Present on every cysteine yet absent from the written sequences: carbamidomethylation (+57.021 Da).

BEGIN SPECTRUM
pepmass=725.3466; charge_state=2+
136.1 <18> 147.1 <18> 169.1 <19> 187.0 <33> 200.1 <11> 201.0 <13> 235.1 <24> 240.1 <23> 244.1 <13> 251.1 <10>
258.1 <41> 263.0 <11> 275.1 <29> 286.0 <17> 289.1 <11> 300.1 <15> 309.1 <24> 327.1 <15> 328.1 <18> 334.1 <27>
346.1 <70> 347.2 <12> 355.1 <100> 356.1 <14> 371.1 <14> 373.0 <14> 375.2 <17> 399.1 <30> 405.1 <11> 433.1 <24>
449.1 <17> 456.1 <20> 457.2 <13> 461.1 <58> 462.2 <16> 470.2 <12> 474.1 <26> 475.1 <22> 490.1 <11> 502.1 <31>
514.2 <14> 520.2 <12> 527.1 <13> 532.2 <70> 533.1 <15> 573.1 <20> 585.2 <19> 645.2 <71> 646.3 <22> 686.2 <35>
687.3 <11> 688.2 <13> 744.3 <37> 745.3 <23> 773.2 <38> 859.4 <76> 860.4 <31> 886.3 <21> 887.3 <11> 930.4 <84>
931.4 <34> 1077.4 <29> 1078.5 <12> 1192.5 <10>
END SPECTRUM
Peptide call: EGADFADVLADAQK - 99%
Modifications: none
Chemical formula: C62H96N16O24
Calculated mass: 1448.6783 Da
Mass error: +0.2 ppm
Intensity explained: 63%
Backbone bonds with an ion: 12 of 13
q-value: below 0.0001
From protein: Homoserine dehydrogenase (Tery_4567, Q10W31)
Protein positions: 169-182
Taxon: Trichodesmium erythraeum
Neutral mass: 1448.679 Da
Fragment annotation:
147.1 → y1
169.1 → b2-H2O
187.0 → b2
258.1 → b3
275.1 → y2
328.1 → y3-H2O
346.1 → y3
355.1 → b4-H2O
356.1 → b4-H2O isotope
373.0 → b4
461.1 → y4
462.2 → y4 isotope
502.1 → b5-H2O
514.2 → y5-H2O
520.2 → b5
532.2 → y5
533.1 → y5 isotope
573.1 → b6-H2O
645.2 → y6
646.3 → y6 isotope
688.2 → b7-H2O
744.3 → y7
745.3 → y7 isotope
859.4 → y8
860.4 → y8 isotope
930.4 → y9
931.4 → y9 isotope
1077.4 → y10
1078.5 → y10 isotope
1192.5 → y11

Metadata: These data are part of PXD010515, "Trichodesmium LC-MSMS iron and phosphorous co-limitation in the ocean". Organism(s): Trichodesmium erythraeum IMS101. Conditions of this sample: strain: IMS101. Protein cleavage by trypsin. What were the spectra measured on? Orbitrap Fusion. Fragment m/z values are accurate only to about 0.5.